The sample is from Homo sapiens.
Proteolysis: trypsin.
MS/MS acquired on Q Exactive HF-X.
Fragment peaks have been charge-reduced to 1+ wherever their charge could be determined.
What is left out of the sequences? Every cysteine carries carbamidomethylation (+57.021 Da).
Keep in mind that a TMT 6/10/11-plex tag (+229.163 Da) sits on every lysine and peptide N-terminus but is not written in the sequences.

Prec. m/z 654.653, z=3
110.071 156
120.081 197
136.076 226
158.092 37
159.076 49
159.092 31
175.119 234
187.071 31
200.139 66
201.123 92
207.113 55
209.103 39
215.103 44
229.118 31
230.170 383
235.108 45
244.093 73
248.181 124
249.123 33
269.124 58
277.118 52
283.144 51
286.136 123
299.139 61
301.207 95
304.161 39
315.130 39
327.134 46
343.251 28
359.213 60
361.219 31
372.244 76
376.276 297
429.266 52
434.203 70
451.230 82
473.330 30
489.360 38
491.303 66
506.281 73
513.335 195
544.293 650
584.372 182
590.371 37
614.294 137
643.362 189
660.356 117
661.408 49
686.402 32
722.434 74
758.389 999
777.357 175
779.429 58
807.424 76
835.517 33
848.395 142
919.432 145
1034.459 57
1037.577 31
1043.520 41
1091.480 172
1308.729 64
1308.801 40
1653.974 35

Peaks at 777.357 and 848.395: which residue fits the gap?
A residue mass of 71.037, that of alanine (A), matches the observed gap of 71.038.

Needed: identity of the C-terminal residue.
Arginine (R)

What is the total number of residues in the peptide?
It has 16 residues.

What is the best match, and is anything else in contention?
AAGDVDIGDAAYYFER
Confidence in the match: firm
Alternatives: none

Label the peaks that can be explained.
758.39,b6
544.29,b4
230.17,tag ion
175.12,y1
136.08,immonium Y
120.08,immonium F
643.36,b5
777.36,y5
1091.48,y9
919.43,y7
848.40,y6
614.29,y4
301.21,b1
201.12,internal-DI-CO
451.23,y3
372.24,b2
244.09,internal-AGD
434.20,y3-NH3
299.14,y4-NH3²⁺
1034.46,y8
207.11,internal-AY-CO
277.12,internal-FE
429.27,b3
159.08,internal-DA-CO
327.13,internal-YY
235.11,internal-AY
215.10,internal-DV
1043.52,b9
304.16,y2
315.13,internal-GDAA
158.09,y1-NH3
249.12,internal-FE-CO
187.07,internal-DA
229.12,internal-DI